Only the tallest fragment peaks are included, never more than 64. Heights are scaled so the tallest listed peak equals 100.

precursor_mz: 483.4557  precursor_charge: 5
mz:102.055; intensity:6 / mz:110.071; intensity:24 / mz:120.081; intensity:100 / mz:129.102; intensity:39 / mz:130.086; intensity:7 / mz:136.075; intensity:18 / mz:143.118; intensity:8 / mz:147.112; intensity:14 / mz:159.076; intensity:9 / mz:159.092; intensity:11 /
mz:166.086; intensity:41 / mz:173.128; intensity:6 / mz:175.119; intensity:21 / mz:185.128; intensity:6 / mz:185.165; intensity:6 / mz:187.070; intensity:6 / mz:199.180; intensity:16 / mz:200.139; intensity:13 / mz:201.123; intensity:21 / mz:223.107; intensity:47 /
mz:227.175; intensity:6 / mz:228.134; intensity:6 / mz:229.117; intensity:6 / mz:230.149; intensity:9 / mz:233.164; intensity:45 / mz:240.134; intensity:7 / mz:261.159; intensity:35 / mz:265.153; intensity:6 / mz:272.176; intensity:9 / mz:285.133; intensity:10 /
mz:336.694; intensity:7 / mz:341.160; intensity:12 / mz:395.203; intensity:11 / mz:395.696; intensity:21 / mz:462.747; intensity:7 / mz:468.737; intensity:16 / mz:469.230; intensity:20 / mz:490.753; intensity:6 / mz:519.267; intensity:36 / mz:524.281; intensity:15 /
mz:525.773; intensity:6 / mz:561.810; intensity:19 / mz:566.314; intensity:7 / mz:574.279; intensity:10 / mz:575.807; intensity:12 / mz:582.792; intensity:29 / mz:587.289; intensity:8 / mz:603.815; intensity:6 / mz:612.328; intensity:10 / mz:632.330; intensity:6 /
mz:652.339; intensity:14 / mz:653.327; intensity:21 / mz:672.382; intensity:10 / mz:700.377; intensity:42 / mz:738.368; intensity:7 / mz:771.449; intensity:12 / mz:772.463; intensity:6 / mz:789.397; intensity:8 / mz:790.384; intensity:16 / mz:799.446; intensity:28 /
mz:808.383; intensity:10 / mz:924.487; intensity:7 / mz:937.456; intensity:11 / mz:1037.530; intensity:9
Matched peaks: y1 +R at 175.12; y4 +YSV at 524.28; y5 +Q[+0.9840] at 653.33; y6 +H at 790.38; y6^2+ at 395.70; y7 +F at 937.46; y7^2+ at 469.23; y8^2+ +I at 525.77; y9^2+ +N at 582.79; y10^2+ +V at 632.33; b2 +TK at 230.15; b6 at 738.37; b8^2+ +LE at 490.75; b9 +G at 1037.53; b9^2+ at 519.27; b10^2+ +I at 575.81; y9-NH3^2+ at 574.28; immonium E at 102.06; immonium H at 110.07; immonium F at 120.08; immonium Y at 136.08
Proposed peptides:
  TKLEEHLEGIVNIFHQ[+0.9840]YSVR (0.95)
Chemical formula: C109H169N29O33 | Mass error: -0.7 ppm | Backbone bonds with an ion: 12 of 19 | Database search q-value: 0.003 | Taxon: Homo sapiens

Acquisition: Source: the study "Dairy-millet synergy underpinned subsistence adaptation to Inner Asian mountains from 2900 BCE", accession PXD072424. Source organism: Homo sapiens. The sample: material: dental calculus; extract: EDTA demineralization, FASP tryptic digest. The peptides result from digestion with trypsin. Acquisition was done on Q Exactive HF.